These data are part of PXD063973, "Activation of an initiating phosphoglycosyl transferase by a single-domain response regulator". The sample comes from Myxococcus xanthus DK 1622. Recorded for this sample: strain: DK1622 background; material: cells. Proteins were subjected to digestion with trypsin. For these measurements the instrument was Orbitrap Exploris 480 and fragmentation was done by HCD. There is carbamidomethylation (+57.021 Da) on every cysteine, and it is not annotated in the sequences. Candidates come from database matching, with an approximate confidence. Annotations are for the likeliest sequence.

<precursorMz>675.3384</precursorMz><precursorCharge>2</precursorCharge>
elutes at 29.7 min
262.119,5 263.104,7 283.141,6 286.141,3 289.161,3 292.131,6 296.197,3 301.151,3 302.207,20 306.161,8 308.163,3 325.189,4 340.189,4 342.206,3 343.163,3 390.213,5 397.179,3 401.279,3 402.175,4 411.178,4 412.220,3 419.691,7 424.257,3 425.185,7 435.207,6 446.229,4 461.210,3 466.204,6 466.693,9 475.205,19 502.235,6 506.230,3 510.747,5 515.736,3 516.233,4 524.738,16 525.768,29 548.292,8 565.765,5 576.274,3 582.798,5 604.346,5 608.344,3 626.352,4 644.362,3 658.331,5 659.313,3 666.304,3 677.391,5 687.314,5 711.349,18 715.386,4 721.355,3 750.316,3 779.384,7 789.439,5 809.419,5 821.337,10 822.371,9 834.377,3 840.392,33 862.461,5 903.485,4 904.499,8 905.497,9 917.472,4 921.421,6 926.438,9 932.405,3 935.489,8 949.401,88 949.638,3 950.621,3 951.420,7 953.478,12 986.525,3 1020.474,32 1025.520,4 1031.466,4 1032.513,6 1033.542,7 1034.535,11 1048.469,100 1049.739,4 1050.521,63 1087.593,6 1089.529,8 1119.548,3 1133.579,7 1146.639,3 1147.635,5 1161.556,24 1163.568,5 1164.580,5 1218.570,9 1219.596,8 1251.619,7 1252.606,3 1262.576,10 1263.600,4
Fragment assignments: y3 (302.207); y4 (401.279); y7 (715.386); y9 (986.525); y10 (1087.593); b2 (263.104); b6 (750.316); b7 (821.337); b7++ (411.178); b8 (949.401); b8++ (475.205); b9 (1048.469); b9++ (524.738); b10 (1161.556); b11 (1218.570); b7-H2O++ (402.175); b8-H2O++ (466.204); b8-NH3++ (466.693); b9-H2O++ (515.736); b9-NH3++ (516.233); a9 (1020.474)
Potential peptides:
#1 DFTDRDAQVLGL [firm, 99%]
Modified residues: none | Elemental formula: C58H92N16O21 | Calculated monoisotopic mass: 1348.6623 Da | Precursor mass error: -0.0 ppm | Share of listed intensity explained: 41% | Backbone bonds with an ion: 9 of 11 | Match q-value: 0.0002 | Protein match: Alkyl hydroperoxide reductase C (ahpC, Q1DC07) | Precursor neutral mass: 1348.662 Da